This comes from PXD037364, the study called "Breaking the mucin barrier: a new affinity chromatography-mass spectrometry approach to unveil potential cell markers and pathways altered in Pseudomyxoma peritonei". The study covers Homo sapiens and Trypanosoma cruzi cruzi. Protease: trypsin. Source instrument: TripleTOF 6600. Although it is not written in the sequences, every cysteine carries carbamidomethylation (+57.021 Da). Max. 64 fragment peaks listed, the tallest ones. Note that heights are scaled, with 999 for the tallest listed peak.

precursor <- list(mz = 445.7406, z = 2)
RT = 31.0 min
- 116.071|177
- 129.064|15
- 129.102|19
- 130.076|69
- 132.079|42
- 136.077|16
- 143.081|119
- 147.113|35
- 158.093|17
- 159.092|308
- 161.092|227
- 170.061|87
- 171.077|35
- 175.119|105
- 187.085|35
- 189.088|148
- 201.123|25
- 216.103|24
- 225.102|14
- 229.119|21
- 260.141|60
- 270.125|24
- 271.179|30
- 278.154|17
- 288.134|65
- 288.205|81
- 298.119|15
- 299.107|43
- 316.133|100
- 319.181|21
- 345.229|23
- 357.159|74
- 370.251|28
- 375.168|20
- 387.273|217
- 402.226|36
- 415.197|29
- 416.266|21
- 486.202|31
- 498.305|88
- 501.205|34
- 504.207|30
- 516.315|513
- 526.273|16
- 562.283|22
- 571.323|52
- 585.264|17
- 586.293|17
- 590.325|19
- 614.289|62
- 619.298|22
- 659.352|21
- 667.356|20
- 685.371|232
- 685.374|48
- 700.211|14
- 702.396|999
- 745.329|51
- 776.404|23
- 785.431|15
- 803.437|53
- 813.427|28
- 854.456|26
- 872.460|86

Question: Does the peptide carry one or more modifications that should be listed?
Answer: Nope.

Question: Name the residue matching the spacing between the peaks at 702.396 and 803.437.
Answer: A difference of 101.041 is observed; it matches threonine (T), residue mass 101.048.

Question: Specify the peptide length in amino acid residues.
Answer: It has 7 residues.

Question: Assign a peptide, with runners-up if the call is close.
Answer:
* STWEVIR 99%

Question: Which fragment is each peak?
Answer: 158.09 (y1-NH3); 159.09 (immonium W); 161.09 (a2); 171.08 (b2-H2O); 175.12 (y1); 189.09 (b2); 201.12 (int. EV-CO); 229.12 (int. EV); 260.14 (int. TW-CO); 270.13 (int. TW-H2O); 271.18 (y2-NH3); 288.13 (int. TW); 288.21 (y2); 298.12 (int. WE-H2O); 316.13 (int. WE); 357.16 (b3-H2O); 370.25 (y3-NH3); 375.17 (b3); 387.27 (y3); 402.23 (y6++); 415.20 (int. WEV); 486.20 (b4-H2O); 498.31 (y4-H2O); 504.21 (b4); 516.32 (y4); 585.26 (b5-H2O); 685.37 (y5-NH3); 702.40 (y5); 785.43 (y6-H2O); 803.44 (y6)

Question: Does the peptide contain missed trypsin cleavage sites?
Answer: None were missed.

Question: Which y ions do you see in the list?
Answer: y1, y2, y3, y4, y5 and y6.

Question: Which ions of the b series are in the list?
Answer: b2, b3 and b4.